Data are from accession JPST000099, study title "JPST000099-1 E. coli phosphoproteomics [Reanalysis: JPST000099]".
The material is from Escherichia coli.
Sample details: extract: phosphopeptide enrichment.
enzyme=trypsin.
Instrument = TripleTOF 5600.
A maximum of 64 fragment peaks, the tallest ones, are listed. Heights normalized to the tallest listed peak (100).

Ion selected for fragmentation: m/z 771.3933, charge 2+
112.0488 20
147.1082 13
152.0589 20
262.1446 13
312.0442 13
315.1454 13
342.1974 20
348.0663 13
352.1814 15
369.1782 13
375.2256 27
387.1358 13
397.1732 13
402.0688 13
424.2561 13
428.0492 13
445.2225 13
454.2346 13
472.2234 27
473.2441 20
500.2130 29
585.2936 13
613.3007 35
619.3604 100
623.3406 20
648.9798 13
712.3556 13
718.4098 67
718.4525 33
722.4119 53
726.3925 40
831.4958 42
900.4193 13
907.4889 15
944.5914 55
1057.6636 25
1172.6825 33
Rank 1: MS(ph)ADLLIVPFIDK - 99%
Mass error: +7.0 ppm; Matched intensity: 47%; Bond coverage: 7 of 12; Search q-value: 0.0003; Protein match: Universal stress protein D (uspD, P0AAB8); Protein's organism: Escherichia coli; Neutral mass: 1540.772 Da; Stretches of unproven order: M1-A3, V8-F10, D12-K13
Annotated peaks: [(262.1446, "y2"), (375.2256, "y3"), (387.1358, "b4-98"), (500.2130, "b5-98"), (613.3007, "b6-98"), (718.4098, "y6"), (722.4119, "prec-98^2+"), (726.3925, "b7-98"), (831.4958, "y7"), (944.5914, "y8"), (1057.6636, "y9"), (1172.6825, "y10")]